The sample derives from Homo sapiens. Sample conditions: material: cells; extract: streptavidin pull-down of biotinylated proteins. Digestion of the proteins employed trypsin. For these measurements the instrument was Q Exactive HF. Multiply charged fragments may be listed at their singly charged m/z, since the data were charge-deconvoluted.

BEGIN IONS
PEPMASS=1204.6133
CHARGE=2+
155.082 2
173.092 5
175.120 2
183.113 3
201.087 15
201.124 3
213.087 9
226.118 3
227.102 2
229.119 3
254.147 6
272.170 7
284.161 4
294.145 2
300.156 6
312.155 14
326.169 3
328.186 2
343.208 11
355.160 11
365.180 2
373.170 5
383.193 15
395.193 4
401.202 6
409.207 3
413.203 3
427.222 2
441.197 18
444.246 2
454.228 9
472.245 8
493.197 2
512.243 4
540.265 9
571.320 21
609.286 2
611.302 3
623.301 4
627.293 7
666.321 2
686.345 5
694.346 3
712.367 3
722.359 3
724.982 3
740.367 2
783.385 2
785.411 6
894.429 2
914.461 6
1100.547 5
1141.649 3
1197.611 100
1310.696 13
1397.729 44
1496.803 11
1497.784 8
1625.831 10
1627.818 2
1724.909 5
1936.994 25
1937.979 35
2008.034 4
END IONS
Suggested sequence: AEVTAPDVEVSLPSVEVDVEAPR
Match probability: 99%
Runners-up: none found
Mods: none
Chemical formula: C104H170N26O39
Monoisotopic mass: 2407.2118 Da
Precursor mass error: +0.1 ppm
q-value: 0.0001
Taxon: Homo sapiens
Neutral mass: 2407.212 Da
Residues the ladder does not order: A1-E2, P6-D7, S14-V15
Explained peaks:
1197.611,y11
1397.729,y13
1936.994,b19
571.320,y5
441.197,internal PDVE
201.087,b2
383.193,b4-H2O
312.155,internal PDV
1310.696,y12
343.208,y3
1496.803,y14
1625.831,y15
540.265,internal PDVEV
454.228,b5-H2O
213.087,internal PD
472.245,b5
272.170,y2
914.461,y8
785.411,y7
401.202,b4
300.156,b3
1724.909,y16
1100.547,y10
173.092,a2
686.345,y6
284.161,internal PSV
2008.034,y19
229.119,internal EV
413.203,internal PSVE
183.113,internal VT-H2O
201.124,internal VT
175.120,y1
666.321,b7-H2O
444.246,a5
328.186,internal VEV
783.385,b8
894.429,b9-H2O